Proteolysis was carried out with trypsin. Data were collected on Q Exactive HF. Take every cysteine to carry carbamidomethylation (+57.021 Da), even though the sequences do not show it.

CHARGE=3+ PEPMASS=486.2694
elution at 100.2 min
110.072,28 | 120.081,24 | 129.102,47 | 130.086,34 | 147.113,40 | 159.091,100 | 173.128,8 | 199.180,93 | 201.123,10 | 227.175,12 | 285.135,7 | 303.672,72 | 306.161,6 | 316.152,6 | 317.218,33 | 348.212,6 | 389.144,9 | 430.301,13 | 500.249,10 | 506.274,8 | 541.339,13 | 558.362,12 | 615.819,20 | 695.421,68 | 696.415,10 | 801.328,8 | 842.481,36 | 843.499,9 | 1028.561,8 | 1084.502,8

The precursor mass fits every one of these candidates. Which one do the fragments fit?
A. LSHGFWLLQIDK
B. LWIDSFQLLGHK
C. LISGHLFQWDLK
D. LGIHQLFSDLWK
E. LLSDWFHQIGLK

E, that is, LLSDWFHQIGLK.

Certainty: 99%
Labelled peaks: 110.072 [Imm-H], 120.081 [Imm-F], 129.102 [y1-H2O+], 130.086 [y1-NH3+], 147.113 [y1+], 159.091 [Imm-W], 173.128 [LS-CO internal], 199.180 [a2+], 201.123 [LS internal], 227.175 [b2+], 285.135 [FH internal], 316.152 [LSD internal], 317.218 [y3+], 348.212 [y6++], 389.144 [SDW internal], 430.301 [y4+], 506.274 [y8-NH3++], 541.339 [y5-NH3+], 558.362 [y5+], 615.819 [y10++], 695.421 [y6+], 842.481 [y7+], 1028.561 [y8+]